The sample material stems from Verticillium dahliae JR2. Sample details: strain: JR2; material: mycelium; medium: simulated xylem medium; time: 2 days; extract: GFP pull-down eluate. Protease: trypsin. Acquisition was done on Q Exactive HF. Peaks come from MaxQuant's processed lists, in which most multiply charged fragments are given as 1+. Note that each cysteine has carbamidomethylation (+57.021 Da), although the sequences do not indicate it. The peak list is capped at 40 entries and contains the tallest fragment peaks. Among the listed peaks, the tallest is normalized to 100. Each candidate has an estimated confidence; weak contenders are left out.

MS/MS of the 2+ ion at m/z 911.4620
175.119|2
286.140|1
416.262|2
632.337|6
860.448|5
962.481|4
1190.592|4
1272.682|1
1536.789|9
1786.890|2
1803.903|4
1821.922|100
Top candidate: GIDLEALLDLDSEQLR, carrying a sodium ion in place of a proton (+21.982 Da) at an undetermined site (low, 40%); or other (low, 60%)
Precursor neutral mass: 1820.909 Da
Annotation: 175.119 [y1]; 286.140 [b3]; 416.262 [y3]; 632.337 [y5]; 860.448 [y7]; 962.481 [b9]; 1190.592 [b11]; 1272.682 [y11]; 1536.789 [y13]; 1821.922 [precursor]